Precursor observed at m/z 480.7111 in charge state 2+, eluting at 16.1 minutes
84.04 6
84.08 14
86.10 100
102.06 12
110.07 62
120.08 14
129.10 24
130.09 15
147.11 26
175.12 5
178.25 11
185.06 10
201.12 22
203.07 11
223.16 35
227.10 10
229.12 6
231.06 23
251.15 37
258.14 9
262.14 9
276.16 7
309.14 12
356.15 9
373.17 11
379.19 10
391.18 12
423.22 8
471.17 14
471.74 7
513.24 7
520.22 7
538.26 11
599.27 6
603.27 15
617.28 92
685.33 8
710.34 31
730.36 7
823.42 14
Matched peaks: 84.04 imm. E-H2O, 84.08 imm. K-NH3, 86.10 imm. L/I, 102.06 imm. E, 129.10 y1-H2O, 130.09 y1-NH3, 147.11 y1, 201.12 DI-CO internal, 203.07 a2, 227.10 PE internal, 229.12 DI internal, 231.06 b2, 262.14 y2, 309.14 y5^2, 356.15 PEE internal, 373.17 y3-H2O, 391.18 y3, 471.17 PEED internal, 520.22 y4, 599.27 y5-H2O, 617.28 y5, 730.36 y6
Proposed peptide: DDIPEEDK
Probability correct: 0.99
Mods: none | Calculated mass: 959.4084 Da | Intensity explained: 60% | Bond coverage: 6 of 7 | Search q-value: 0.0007 | Protein match: Protein FRG1 (FRG1, Q14331) | Species: Homo sapiens | Measured neutral mass: 959.408 Da

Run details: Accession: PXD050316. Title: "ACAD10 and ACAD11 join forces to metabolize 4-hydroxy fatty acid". Species of origin: Homo sapiens. The study examines how ACAD10 and ACAD11 metabolize 4-hydroxy fatty acids and how ACAD10 is internally cleaved during maturation. This dataset contains proteomic analysis of HA-tagged ACAD10 pulled down from HepG2 cells, used to map the internal cleavage site of ACAD10 by searching with trypsin or GluC (semi-specific) digestion settings. Experimental condition: material: cell lysate affinity pull-down; extract: anti-HA pull-down. Proteolysis: trypsin. Acquired on Orbitrap Fusion Lumos with HCD.